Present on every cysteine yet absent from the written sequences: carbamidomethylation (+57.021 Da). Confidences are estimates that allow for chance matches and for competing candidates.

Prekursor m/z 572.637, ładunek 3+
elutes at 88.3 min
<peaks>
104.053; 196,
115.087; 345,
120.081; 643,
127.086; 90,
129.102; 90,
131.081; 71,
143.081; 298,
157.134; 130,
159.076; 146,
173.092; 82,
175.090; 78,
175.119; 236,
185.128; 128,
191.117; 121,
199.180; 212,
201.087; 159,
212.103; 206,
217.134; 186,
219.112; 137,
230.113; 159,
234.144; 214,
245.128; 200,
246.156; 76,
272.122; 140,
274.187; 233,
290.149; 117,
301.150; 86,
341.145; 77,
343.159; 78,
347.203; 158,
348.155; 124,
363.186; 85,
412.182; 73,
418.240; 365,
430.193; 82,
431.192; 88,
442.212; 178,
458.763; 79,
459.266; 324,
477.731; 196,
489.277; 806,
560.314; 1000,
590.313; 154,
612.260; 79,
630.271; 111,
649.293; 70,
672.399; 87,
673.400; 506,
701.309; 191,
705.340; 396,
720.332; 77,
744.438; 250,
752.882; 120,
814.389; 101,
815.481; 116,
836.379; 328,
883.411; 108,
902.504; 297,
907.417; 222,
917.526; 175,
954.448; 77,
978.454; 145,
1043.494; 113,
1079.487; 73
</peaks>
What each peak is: 175.119: y1, 246.156: y2, 347.203: y3, 418.240: y4, 489.277: y5, 560.314: y6, 673.400: y7, 744.438: y8, 902.504: y10, 159.076: b2, 230.113: b3, 301.150: b4, 430.193: b5, 630.271: b7, 701.309: b8, 814.389: b9, 1043.494: b12, 212.103: b3-H2O, 412.182: b5-H2O, 612.260: b7-H2O, 883.411: b10-H2O, 954.448: b11-H2O, 131.081: a2, 115.087: internal-AA-CO, 143.081: internal-AA, 157.134: internal-AI-CO, 173.092: internal-AT, 185.128: internal-AI, 201.087: internal-AE, 272.122: internal-AAE, 343.159: internal-AAEA
Best hit: ASAAEAEAISAALAAATAR - 99%
Calculated mass: 1714.8850 Da | Intensity explained: 54% | Bonds covered: 15 of 18 | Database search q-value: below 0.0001 | Taxon: Marchantia polymorpha | Residues whose order the peaks leave open: A1-S2, A6-E7, S10-A11

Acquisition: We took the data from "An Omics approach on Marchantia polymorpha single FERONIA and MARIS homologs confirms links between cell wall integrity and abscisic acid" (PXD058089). The sample under study is from Marchantia polymorpha. Proteolytic enzyme: trypsin. Recorded with HCD fragmentation (instrument: Q Exactive Plus).